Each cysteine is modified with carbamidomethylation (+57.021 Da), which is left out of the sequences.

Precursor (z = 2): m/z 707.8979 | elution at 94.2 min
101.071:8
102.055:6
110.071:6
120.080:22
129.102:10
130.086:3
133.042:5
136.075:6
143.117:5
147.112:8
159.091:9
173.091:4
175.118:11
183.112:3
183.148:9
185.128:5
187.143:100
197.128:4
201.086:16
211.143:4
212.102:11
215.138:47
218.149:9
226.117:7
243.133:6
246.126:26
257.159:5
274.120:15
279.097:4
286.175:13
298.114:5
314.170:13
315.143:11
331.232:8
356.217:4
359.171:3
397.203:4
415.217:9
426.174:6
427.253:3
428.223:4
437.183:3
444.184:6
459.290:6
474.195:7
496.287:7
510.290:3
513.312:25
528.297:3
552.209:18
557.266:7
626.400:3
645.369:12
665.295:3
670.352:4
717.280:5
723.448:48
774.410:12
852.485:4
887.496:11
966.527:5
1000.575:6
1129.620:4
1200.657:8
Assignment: TLAELIEWQIAK [99%]
Chemical formula: C66H107N15O19
Calculated monoisotopic mass: 1413.7868 Da
Mass error: -3.9 ppm
Bond coverage: 10 of 11
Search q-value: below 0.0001
Protein match: 4-hydroxy-tetrahydrodipicolinate synthase (dapA, A0A0K2G8B5)
Residues: 22-33
Organism: Nitrospira moscoviensis
Neutral mass: 1413.781 Da
Marked peaks: 147.112 -> y(1) +K; 218.149 -> y(2) +A; 331.232 -> y(3) +I; 459.290 -> y(4) +Q; 645.369 -> y(5) +W; 774.410 -> y(6) +E; 887.496 -> y(7) +I; 1000.575 -> y(8) +L; 1129.620 -> y(9) +E; 1200.657 -> y(10) +A; 215.138 -> b(2) +TL; 286.175 -> b(3) +A; 415.217 -> b(4) +E; 528.297 -> b(5) +L; 129.102 -> y(1)-18; 130.086 -> y(1)-17; 197.128 -> b(2)-18; 397.203 -> b(4)-18; 510.290 -> b(5)-18; 187.143 -> a(2); 173.091 -> int AE-28; 185.128 -> int LA; 201.086 -> int AE; 243.133 -> int EL; 314.170 -> int LAE; 315.143 -> int WQ; 356.217 -> int ELI; 426.174 -> int EWQ-18; 427.253 -> int LAEL; 444.184 -> int EWQ; 557.266 -> int IEWQ; 101.071 -> Q immonium; 102.055 -> E immonium; 159.091 -> W immonium

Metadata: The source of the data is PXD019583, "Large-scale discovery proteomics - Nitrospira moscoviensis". The sample is from Nitrospira moscoviensis. The sample: run type: fraction series; strain: M-1; genome: NZ_CP011801.1; material: cells; medium: NOB mineral salts medium with nitrite; setting: membrane bioreactor, steady state; extract: soluble protein fraction, high pH reversed-phase fractionated; fraction: high pH fraction 6. Enzymatic digestion was performed using trypsin. Analysis was carried out on Q Exactive.